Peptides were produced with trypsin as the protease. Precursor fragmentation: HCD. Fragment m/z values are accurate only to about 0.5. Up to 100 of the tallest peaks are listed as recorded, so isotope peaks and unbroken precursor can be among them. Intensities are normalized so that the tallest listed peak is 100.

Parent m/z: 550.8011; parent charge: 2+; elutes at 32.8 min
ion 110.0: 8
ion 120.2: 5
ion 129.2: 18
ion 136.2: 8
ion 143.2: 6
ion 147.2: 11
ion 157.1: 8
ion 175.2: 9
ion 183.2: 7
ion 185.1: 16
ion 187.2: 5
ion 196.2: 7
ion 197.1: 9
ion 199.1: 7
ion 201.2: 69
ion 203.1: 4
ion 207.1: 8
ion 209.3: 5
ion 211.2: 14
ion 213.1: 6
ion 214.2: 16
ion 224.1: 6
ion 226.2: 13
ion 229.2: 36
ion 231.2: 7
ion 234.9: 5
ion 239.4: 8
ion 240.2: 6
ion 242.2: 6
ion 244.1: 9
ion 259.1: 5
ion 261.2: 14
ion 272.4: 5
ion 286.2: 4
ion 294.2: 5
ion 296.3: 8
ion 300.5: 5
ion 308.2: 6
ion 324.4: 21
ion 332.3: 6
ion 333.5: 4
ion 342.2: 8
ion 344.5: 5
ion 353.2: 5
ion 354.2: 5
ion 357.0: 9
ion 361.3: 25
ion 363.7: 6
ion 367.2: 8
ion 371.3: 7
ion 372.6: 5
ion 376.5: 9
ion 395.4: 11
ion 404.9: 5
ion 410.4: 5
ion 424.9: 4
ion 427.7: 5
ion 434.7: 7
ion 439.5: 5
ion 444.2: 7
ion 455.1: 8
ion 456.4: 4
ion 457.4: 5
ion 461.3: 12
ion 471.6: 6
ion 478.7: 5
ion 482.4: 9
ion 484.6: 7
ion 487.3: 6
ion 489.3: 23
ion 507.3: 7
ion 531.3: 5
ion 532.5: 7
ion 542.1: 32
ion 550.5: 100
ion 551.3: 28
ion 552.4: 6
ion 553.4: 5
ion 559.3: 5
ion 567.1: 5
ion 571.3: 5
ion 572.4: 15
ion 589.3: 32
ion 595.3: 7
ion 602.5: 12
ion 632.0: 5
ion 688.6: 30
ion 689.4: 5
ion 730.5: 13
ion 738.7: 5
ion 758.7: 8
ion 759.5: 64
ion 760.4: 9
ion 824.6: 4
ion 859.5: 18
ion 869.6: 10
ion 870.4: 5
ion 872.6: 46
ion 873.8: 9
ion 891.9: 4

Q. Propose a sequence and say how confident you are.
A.
1) EVIAVQEANK: secure

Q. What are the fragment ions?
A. 129.2: y1-H2O, 147.2: y1, 201.2: a2, 211.2: b2-H2O, 229.2: b2, 244.1: y2-NH3, 261.2: y2, 332.3: y3, 342.2: b3, 395.4: b4-H2O, 461.3: y4, 542.1: precursor-H2O++, 571.3: y5-H2O, 589.3: y5, 688.6: y6, 689.4: y6 iso1, 759.5: y7, 760.4: y7 iso1, 872.6: y8, 873.8: y8 iso1

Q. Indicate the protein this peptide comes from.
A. Small ribosomal subunit protein uS2 (rpsB, Q9RU79), residues 169 to 178.

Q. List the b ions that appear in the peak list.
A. b2 and b3.